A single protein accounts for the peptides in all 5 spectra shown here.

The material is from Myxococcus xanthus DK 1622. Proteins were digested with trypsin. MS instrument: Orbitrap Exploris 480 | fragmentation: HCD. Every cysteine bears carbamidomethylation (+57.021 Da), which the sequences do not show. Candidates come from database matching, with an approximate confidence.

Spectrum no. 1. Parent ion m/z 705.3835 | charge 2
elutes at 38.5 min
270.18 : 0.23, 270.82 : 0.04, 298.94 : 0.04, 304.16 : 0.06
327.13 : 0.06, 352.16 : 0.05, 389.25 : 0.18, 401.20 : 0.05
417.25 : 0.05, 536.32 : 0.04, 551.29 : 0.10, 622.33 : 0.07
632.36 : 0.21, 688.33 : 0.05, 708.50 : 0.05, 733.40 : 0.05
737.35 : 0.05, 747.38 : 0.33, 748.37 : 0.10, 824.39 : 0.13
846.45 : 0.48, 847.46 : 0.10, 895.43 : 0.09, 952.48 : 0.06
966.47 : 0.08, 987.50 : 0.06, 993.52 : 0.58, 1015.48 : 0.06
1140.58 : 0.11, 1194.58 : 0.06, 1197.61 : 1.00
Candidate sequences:
1) LVGFFVDNLVMR | 99%
Identified fragments:
| m/z | ion |
|---|---|
| 632.36 | y5 |
| 747.38 | y6 |
| 846.45 | y7 |
| 993.52 | y8 |
| 1140.58 | y9 |
| 1197.61 | y10 |
| 270.18 | b3 |
| 417.25 | b4 |
| 389.25 | a4 |
| 304.16 | int VGF |
| 352.16 | int GFF |

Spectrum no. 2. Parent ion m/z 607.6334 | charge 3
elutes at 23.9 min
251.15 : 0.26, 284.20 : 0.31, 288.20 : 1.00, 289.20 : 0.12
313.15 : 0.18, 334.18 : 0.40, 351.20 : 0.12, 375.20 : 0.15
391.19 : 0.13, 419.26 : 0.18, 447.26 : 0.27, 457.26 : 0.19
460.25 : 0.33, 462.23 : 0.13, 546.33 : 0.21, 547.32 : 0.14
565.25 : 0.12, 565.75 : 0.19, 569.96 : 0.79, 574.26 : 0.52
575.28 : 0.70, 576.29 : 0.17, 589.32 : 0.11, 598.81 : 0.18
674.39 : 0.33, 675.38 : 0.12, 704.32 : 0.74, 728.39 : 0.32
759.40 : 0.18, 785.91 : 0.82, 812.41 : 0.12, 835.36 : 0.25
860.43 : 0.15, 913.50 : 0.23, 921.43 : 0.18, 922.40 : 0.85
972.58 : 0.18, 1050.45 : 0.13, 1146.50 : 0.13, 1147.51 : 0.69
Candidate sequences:
1) LVAYVQPQSMEN(deam)GDLR | 99%
Identified fragments:
| m/z | ion |
|---|---|
| 288.20 | y2 |
| 460.25 | y4 |
| 575.28 | y5 |
| 704.32 | y6 |
| 835.36 | y7 |
| 922.40 | y8 |
| 1050.45 | y9 |
| 1147.51 | y10 |
| 574.26 | y10(2+) |
| 284.20 | b3 |
| 447.26 | b4 |
| 546.33 | b5 |
| 674.39 | b6 |
| 565.25 | y10-18(2+) |
| 565.75 | y10-17(2+) |
| 419.26 | a4 |
| 313.15 | int PQS |
| 334.18 | int VAY |
| 462.23 | int AYVQ |

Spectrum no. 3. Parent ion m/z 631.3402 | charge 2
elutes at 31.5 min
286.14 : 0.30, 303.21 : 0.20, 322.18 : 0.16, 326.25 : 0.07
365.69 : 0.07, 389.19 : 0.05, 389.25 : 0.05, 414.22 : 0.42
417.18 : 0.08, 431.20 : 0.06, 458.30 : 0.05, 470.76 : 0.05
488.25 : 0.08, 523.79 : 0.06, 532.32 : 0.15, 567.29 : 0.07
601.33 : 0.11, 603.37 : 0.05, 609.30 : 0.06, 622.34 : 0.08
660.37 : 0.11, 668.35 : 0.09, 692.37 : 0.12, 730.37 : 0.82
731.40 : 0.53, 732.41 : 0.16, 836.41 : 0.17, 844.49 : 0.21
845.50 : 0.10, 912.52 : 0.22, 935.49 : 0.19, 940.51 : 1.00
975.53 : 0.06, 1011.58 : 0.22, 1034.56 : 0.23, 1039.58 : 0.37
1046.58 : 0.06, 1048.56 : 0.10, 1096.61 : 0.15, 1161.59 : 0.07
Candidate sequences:
1) TRTELEPLVGF | 99%
Identified fragments:
| m/z | ion |
|---|---|
| 322.18 | y3 |
| 532.32 | y5 |
| 488.25 | b4 |
| 601.33 | b5 |
| 730.37 | b6 |
| 365.69 | b6(2+) |
| 414.22 | b7(2+) |
| 940.51 | b8 |
| 470.76 | b8(2+) |
| 1039.58 | b9 |
| 1096.61 | b10 |
| 912.52 | a8 |
| 1011.58 | a9 |
| 622.34 | parent-18(2+) |

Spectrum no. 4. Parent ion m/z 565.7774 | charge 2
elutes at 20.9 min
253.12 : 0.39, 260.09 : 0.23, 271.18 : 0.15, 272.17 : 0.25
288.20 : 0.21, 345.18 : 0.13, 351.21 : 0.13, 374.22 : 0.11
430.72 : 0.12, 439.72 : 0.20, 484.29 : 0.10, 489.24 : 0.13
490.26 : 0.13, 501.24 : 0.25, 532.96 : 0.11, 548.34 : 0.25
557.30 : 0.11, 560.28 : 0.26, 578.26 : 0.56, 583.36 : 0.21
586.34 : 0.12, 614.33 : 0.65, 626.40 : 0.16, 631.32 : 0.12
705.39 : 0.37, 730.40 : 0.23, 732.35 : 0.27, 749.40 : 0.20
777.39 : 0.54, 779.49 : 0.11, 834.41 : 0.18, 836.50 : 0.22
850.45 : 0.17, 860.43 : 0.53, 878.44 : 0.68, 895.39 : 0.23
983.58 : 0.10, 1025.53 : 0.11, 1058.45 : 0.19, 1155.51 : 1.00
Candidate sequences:
1) RSEQLYTFS | 98%
Identified fragments:
| m/z | ion |
|---|---|
| 253.12 | y2 |
| 501.24 | b4 |
| 614.33 | b5 |
| 777.39 | b6 |
| 878.44 | b7 |
| 439.72 | b7(2+) |
| 860.43 | b7-18 |
| 430.72 | b7-18(2+) |
| 586.34 | a5 |
| 749.40 | a6 |
| 850.45 | a7 |

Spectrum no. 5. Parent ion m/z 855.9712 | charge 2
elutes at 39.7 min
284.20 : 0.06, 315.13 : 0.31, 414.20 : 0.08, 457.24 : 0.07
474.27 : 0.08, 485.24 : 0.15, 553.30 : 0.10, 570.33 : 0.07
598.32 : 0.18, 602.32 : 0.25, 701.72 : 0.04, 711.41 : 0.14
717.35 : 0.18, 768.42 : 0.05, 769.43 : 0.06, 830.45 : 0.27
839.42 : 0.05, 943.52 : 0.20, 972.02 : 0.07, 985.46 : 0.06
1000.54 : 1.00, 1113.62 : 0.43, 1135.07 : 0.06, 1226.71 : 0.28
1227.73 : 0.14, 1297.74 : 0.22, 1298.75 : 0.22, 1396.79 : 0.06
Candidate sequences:
1) GEQVALLGLIDGAALDR | 99%
Identified fragments:
| m/z | ion |
|---|---|
| 474.27 | y4 |
| 602.32 | y6 |
| 717.35 | y7 |
| 830.45 | y8 |
| 943.52 | y9 |
| 1000.54 | y10 |
| 1113.62 | y11 |
| 1226.71 | y12 |
| 1297.74 | y13 |
| 315.13 | b3 |
| 414.20 | b4 |
| 485.24 | b5 |
| 598.32 | b6 |
| 711.41 | b7 |
| 768.42 | b8 |
| 457.24 | y4-17 |
| 570.33 | a6 |
| 284.20 | int VAL |

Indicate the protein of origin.
Non-ribosomal peptide synthetase (MXAN_4296, Q1D4F2).

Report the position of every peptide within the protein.
TRTELEPLVGF (349-359), LVGFFVDNLVMR (356-367), LVAYVQPQSMENGDLR (976-991), GEQVALLGLIDGAALDR (1235-1251), RSEQLYTFS (1333-1341).

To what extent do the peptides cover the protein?
A total of 61 of 1435 residues (4%).